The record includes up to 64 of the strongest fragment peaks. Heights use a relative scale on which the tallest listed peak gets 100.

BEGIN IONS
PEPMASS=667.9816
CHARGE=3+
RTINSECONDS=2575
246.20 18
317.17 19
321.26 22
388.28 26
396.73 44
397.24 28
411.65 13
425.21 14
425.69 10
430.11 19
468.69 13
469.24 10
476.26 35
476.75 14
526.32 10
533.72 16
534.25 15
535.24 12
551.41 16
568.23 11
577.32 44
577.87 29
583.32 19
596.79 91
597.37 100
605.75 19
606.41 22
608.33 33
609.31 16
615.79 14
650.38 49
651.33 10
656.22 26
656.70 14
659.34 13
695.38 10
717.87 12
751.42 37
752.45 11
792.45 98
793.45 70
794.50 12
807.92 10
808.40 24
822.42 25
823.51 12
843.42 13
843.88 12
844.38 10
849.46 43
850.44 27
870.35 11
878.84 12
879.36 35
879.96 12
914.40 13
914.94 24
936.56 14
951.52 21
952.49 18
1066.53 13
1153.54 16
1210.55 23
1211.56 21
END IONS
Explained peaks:
| m/z | ion |
|---|---|
| 246.20 | y2 |
| 317.17 | y3 |
| 388.28 | y4 |
| 551.41 | y5 |
| 608.33 | y6 |
| 695.38 | y7 |
| 792.45 | y8 |
| 396.73 | y8 2+ |
| 849.46 | y9 |
| 425.21 | y9 2+ |
| 936.56 | y10 |
| 468.69 | y10 2+ |
| 526.32 | y11 2+ |
| 751.42 | b4 |
| 822.42 | b5 |
| 951.52 | b6 |
| 476.26 | b6 2+ |
| 1066.53 | b7 |
| 1153.54 | b8 |
| 577.32 | b8 2+ |
| 1210.55 | b9 |
| 605.75 | b9 2+ |
| 807.92 | b13 2+ |
| 843.42 | b14 2+ |
| 879.36 | b15 2+ |
| 914.40 | b16 2+ |
| 596.79 | b9-H2O 2+ |
| 609.31 | y6 iso1 |
| 752.45 | b4 iso1 |
| 823.51 | b5 iso1 |
| 850.44 | y9 iso1 |
| 1211.56 | b9 iso1 |
Best match: (tmtpro)-TESEAEDSGPSGYAAAR, 99%
PTMs: a TMTpro tag on the N-terminus
Molecular formula: C76[13C]7H129N21[15N]2O34
Theoretical neutral mass: 2000.9248 Da
Bond coverage: 13 of 16
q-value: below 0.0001
Protein: Bifunctional uridylyltransferase/uridylyl-removing enzyme (glnD, A0A291QGY9)
Residues: 8-24
Taxon: Streptomyces formicae
Order taken from the database: T1-E4

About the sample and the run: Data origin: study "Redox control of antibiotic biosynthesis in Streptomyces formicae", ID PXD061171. Origin (species): Streptomyces formicae. Sample details: material: whole-cell biomass; medium: SFM agar; time: 5 days growth. Digestion: trypsin. Peptides were fragmented with CID and the spectra were recorded on Orbitrap Eclipse. Low-resolution MS/MS; allow 0.5 m/z on fragment masses.